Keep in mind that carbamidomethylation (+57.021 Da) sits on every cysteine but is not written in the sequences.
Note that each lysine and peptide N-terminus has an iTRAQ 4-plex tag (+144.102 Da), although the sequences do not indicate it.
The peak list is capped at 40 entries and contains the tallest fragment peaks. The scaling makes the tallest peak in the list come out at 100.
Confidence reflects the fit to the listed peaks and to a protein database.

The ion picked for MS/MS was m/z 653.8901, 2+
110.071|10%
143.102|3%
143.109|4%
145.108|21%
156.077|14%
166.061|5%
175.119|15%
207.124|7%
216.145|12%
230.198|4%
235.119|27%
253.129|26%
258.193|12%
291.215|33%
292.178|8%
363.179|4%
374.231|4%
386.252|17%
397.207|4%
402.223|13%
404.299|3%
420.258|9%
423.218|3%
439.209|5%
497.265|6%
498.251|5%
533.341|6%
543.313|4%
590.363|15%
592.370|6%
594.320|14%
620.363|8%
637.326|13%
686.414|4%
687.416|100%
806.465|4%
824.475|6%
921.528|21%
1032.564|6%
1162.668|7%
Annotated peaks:
| m/z | ion |
|---|---|
| 110.071 | H immonium |
| 145.108 | whole tag |
| 207.124 | int(PH-CO) |
| 230.198 | a1 |
| 235.119 | int(PH) |
| 258.193 | b1 |
| 291.215 | y1 |
| 363.179 | int(QPH) |
| 386.252 | b2 |
| 397.207 | int(PGLE) |
| 420.258 | y2 |
| 533.341 | y3 |
| 590.363 | y4 |
| 592.370 | a4 |
| 620.363 | b4 |
| 687.416 | y5 |
| 806.465 | y6-H2O |
| 824.475 | y6 |
| 921.528 | y7 |
| 1032.564 | y8-NH3 |
Call: LQPHPGLEK
Match confidence: very high, 99%
Modifications: only the fixed ones
Calculated monoisotopic mass: 1305.7649 Da
Precursor error: +0.6 ppm
Explained intensity: 65%
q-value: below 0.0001
Organism: Mus musculus

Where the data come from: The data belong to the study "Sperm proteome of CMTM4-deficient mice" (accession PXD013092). Organism of origin: Mus musculus. Proteins were subjected to digestion with trypsin. MS instrument: Q Exactive.